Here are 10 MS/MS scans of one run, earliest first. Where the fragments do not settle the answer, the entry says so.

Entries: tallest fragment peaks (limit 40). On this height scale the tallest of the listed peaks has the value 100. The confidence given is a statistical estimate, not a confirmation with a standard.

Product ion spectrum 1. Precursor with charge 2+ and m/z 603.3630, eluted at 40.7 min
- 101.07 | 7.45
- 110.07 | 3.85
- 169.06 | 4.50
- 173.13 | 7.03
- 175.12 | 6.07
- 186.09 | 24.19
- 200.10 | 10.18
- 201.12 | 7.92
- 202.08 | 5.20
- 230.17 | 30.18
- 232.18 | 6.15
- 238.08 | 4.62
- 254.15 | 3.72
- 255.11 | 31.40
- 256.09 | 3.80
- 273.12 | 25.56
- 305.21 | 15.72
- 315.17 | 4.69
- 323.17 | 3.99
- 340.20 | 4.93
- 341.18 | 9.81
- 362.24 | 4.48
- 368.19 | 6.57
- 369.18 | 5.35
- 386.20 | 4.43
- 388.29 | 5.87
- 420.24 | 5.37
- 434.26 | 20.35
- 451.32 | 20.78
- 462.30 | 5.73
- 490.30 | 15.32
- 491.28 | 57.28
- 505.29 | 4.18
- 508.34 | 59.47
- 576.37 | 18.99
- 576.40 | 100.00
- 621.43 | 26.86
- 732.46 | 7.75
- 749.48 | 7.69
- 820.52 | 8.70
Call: ANSLAQLGK(+304.21)
Probability: 99%
Formula: C46[13C]7H93N13[15N]2O16 | Share of listed intensity explained: 44% | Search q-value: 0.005
What each peak is: 101.07 is imm(Q), 169.06 is b2-17, 186.09 is b2, 255.11 is b3-18, 256.09 is b3-17, 273.12 is b3, 305.21 is tag ion, 315.17 is int NSL, 368.19 is b4-18, 369.18 is b4-17, 386.20 is b4, 451.32 is y1, 508.34 is y2, 621.43 is y3, 732.46 is y4-17, 749.48 is y4, 820.52 is y5

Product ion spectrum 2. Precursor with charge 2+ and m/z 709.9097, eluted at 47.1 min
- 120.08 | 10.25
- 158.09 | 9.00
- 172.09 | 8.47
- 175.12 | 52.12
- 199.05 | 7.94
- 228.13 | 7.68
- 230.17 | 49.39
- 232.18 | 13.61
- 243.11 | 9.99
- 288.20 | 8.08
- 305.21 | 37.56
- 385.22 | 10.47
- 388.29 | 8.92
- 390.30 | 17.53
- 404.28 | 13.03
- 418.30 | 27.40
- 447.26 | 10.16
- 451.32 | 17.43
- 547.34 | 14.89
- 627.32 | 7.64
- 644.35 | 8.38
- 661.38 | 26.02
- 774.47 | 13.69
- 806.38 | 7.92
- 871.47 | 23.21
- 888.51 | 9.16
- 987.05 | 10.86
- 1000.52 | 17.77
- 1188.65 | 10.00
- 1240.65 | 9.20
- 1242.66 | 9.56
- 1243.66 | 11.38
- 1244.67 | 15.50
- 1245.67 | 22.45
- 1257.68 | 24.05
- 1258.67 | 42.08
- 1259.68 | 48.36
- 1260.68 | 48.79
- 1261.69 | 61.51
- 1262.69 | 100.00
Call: (+304.21)-IENLNQNIR at M+1
Probability: 99%
Formula: C54[13C]7H105N17[15N]2O19 | Share of listed intensity explained: 33% | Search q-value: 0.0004
What each peak is: 158.09 is y1-17, 175.12 is y1, 288.20 is y2, 305.21 is tag ion, 385.22 is y3-17, 390.30 is a1, 418.30 is b1, 547.34 is b2, 627.32 is y5-17, 644.35 is y5, 661.38 is b3, 774.47 is b4, 871.47 is y7, 888.51 is b5, 1000.52 is y8

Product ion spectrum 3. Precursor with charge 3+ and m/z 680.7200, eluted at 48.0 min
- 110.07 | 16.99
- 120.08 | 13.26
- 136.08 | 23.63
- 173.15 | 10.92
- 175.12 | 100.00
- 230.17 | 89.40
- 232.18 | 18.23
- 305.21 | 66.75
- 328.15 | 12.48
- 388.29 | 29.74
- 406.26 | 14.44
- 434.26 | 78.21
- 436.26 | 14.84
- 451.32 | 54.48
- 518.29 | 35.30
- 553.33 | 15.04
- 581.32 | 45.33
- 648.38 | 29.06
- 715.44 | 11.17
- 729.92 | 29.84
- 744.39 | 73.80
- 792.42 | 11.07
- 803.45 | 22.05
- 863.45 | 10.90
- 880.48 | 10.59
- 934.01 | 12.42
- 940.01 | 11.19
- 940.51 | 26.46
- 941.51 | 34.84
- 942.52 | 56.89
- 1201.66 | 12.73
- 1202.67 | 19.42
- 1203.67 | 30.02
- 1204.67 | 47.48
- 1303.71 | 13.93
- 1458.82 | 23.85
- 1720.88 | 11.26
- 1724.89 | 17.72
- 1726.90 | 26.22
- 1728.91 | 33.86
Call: (+304.21)-EFPNAK(+304.21)PETLER at M+1
Probability: 99%
Formula: C79[13C]14H149N19[15N]4O27 | Share of listed intensity explained: 49% | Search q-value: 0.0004
What each peak is: 120.08 is imm(F), 175.12 is y1, 305.21 is tag ion, 328.15 is int PET, 406.26 is a1, 434.26 is b1, 518.29 is y4, 553.33 is a2, 581.32 is b2, 648.38 is b6^2, 715.44 is int PNAK(+304.21), 729.92 is y10^2, 744.39 is y6, 792.42 is b4, 803.45 is y11^2, 863.45 is b5, 1458.82 is y10

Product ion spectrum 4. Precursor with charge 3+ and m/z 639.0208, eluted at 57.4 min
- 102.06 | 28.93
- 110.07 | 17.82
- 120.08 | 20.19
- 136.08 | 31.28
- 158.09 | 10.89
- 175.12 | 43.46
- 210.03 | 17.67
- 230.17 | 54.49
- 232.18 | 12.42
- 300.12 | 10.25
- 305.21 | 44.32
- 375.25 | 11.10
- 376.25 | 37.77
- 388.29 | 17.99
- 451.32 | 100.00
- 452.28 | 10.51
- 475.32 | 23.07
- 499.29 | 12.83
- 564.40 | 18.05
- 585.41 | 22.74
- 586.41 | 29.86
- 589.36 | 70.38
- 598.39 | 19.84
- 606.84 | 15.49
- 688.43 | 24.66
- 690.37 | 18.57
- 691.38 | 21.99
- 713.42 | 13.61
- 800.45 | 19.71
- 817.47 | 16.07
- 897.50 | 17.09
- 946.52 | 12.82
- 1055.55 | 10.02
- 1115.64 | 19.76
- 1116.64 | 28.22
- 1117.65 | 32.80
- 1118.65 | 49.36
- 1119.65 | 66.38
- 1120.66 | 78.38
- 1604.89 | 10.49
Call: (+304.21)-AVNVEEAPSDFK(+304.21) at M+1
Probability: 99%
Formula: C73[13C]14H138N16[15N]4O27 | Share of listed intensity explained: 41% | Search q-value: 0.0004
What each peak is: 102.06 is imm(E), 120.08 is imm(F), 300.12 is int PSD, 305.21 is tag ion, 376.25 is b1, 451.32 is y1, 475.32 is b2, 589.36 is b3, 598.39 is y2, 688.43 is b4, 713.42 is y3, 800.45 is y4, 817.47 is b5, 897.50 is y5, 946.52 is b6

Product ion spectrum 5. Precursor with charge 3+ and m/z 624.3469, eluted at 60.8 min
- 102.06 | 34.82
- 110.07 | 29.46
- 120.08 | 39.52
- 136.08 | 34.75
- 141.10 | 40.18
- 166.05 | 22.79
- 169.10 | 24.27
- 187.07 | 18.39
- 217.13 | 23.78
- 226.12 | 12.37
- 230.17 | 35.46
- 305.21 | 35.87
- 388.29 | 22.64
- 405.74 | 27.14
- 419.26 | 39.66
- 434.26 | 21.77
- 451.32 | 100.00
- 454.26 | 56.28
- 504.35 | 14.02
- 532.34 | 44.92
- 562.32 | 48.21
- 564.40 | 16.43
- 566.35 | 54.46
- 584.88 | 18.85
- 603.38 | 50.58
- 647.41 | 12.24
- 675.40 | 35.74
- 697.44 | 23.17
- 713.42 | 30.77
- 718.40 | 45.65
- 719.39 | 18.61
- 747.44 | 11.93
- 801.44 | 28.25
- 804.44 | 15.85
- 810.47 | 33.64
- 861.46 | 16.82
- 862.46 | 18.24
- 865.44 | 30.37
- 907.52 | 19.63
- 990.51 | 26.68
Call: (+304.21)-NIAN(+0.98)M(+15.99)VPPFDK(+304.21)
Probability: 99%
Formula: C72[13C]14H137N15[15N]4O24S | Share of listed intensity explained: 54% | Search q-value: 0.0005
What each peak is: 120.08 is imm(F), 187.07 is int AN(+0.98), 305.21 is tag ion, 405.74 is y4^2, 419.26 is b1, 451.32 is y1, 454.26 is y5^2, 504.35 is a2, 532.34 is b2, 566.35 is y2, 603.38 is b3, 713.42 is y3, 718.40 is b4, 801.44 is b5-64, 810.47 is y4, 865.44 is b5, 907.52 is y5

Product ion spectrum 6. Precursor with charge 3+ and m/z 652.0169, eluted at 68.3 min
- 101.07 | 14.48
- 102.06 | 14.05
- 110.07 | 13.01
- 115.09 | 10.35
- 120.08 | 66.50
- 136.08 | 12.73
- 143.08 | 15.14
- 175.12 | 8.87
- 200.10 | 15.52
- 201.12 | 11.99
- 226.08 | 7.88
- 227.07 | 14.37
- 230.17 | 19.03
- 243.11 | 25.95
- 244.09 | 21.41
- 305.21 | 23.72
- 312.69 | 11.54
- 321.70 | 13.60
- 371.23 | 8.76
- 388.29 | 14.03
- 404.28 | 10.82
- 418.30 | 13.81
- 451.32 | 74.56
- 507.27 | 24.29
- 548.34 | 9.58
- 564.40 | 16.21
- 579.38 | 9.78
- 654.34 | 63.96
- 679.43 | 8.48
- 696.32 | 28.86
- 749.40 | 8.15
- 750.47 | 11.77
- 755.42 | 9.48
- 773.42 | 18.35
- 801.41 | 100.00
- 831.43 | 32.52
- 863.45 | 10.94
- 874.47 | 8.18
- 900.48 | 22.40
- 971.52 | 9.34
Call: (+304.21)-EM(+15.99)DLLSIPSNTGSLR at M+1
Probability: 30%
Competing matches: none of these, probability 70%
What each peak is: 102.06 is imm(E), 175.12 is y1, 305.21 is tag ion, 507.27 is y10-18^2, 696.32 is b3, 831.43 is y8

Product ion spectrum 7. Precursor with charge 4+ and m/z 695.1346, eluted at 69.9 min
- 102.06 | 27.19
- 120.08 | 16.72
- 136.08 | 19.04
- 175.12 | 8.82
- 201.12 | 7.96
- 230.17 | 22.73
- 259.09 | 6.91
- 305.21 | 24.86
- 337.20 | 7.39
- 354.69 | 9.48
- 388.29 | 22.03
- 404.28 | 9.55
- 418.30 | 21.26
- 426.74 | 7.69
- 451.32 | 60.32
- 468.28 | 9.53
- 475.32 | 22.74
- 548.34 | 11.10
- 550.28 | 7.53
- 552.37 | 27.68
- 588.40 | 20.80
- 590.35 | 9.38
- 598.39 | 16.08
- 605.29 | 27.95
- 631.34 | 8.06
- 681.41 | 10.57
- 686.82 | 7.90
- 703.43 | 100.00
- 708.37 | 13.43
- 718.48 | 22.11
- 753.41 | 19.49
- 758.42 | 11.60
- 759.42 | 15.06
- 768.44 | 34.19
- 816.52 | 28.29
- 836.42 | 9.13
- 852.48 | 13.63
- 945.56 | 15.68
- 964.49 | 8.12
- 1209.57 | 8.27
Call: (+304.21)-LGIDLEEGAC(+57.02)K(+304.21)DVSETK(+304.21) at M+1
Probability: 99%
Formula: C101[13C]21H205N23[15N]6O40S | Share of listed intensity explained: 57% | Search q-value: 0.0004 | Organism: Arabidopsis thaliana
What each peak is: 102.06 is imm(E), 259.09 is int EE, 305.21 is tag ion, 418.30 is b1, 451.32 is y1, 475.32 is b2, 548.34 is int K(+304.21)D, 552.37 is y2, 588.40 is b3, 681.41 is y3, 703.43 is b4, 708.37 is int C(+57.02)K(+304.21)D, 768.44 is y4, 816.52 is b5, 945.56 is b6

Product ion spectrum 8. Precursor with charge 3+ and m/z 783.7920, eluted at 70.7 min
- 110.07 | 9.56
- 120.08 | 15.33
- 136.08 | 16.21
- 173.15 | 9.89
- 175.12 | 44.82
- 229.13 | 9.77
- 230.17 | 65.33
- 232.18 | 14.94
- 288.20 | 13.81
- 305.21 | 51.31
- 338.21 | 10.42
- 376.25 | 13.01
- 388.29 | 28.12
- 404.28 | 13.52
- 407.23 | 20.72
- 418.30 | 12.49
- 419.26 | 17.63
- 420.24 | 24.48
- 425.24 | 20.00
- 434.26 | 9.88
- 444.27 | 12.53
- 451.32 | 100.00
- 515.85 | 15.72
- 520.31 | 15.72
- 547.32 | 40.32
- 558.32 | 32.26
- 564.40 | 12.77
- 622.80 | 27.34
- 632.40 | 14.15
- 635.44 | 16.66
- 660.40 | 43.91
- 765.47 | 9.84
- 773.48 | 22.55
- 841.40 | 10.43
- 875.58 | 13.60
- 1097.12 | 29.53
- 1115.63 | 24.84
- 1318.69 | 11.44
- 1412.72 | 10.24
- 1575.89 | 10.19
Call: (+304.21)-NQIITEAEDFK(+304.21)K(+304.21) at M+1
Probability: 99%
Formula: C87[13C]21H177N19[15N]6O31 | Share of listed intensity explained: 38% | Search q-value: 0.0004
What each peak is: 120.08 is imm(F), 305.21 is tag ion, 419.26 is b1, 451.32 is y1, 515.85 is y3^2, 547.32 is b2, 632.40 is a3, 660.40 is b3, 773.48 is b4, 1318.69 is b9, 1575.89 is y8

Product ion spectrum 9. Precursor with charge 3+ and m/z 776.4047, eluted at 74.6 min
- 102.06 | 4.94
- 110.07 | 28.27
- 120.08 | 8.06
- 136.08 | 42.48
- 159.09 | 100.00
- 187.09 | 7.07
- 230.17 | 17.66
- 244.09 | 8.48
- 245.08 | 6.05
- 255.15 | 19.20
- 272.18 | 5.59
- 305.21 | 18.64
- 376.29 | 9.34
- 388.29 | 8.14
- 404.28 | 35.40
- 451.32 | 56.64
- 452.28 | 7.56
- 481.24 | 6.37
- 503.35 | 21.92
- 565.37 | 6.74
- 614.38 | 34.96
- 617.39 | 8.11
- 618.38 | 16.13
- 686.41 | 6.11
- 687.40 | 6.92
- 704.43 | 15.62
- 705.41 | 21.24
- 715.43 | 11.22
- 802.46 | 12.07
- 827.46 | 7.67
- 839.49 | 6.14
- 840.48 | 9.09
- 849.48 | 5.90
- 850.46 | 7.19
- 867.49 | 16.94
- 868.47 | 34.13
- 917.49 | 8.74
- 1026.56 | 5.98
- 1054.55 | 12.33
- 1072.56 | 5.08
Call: (+304.21)-VVN(+0.98)SYWLNEDSTYK(+304.21)
Probability: 65%
Competing matches: (+304.21)-VVNSYWLN(+0.98)EDSTYK(+304.21), probability 15%; none of these, probability 20%
These differ only in where the modification sits.
What each peak is for the leading candidate: 102.06 is imm(E), 136.08 is imm(Y), 159.09 is imm(W), 244.09 is int NE, 245.08 is int ED, 305.21 is tag ion, 376.29 is a1, 404.28 is b1, 451.32 is y1, 503.35 is b2, 614.38 is y2, 618.38 is b3, 687.40 is b4-18, 705.41 is b4, 715.43 is y3, 802.46 is y4, 840.48 is a5, 850.46 is b5-18, 868.47 is b5, 917.49 is y5, 1026.56 is a6, 1054.55 is b6

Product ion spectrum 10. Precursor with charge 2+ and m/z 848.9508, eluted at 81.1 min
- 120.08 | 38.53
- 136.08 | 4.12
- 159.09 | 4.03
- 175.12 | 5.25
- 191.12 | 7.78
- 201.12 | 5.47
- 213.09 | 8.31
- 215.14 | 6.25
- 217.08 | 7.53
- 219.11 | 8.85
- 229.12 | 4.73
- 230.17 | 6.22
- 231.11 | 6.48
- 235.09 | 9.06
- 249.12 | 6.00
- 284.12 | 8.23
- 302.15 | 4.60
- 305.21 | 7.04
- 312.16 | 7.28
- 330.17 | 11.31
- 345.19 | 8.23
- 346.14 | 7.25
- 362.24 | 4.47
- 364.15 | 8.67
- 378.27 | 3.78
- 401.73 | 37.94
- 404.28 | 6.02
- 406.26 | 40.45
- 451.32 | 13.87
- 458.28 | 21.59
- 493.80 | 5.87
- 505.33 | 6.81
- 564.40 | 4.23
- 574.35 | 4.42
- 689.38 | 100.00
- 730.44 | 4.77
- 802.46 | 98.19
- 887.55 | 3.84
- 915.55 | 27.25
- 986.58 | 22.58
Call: (+304.21)-TPADLLAFTDLTD
Probability: 99%
Formula: C70[13C]7H122N14[15N]2O26 | Share of listed intensity explained: 74% | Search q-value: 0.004 | Termini: one end was not made by the enzyme
What each peak is: 120.08 is imm(F), 191.12 is int AF-28, 201.12 is int DL-28, 215.14 is int LT, 217.08 is y2-18, 219.11 is int AF, 229.12 is int DL, 231.11 is int FT-18, 235.09 is y2, 249.12 is int FT, 284.12 is int PAD, 305.21 is tag ion, 330.17 is y3-18, 346.14 is int FTD-18, 364.15 is int FTD, 378.27 is a1, 406.26 is b1, 574.35 is b3, 689.38 is b4, 802.46 is b5, 887.55 is a6, 915.55 is b6, 986.58 is b7

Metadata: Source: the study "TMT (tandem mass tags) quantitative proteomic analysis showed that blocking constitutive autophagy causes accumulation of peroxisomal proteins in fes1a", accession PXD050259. Species: Arabidopsis thaliana. Experimental condition: material: seedlings; medium: MS solid medium. Proteolysis was carried out with trypsin. MS instrument: Q Exactive HF | fragmentation: HCD.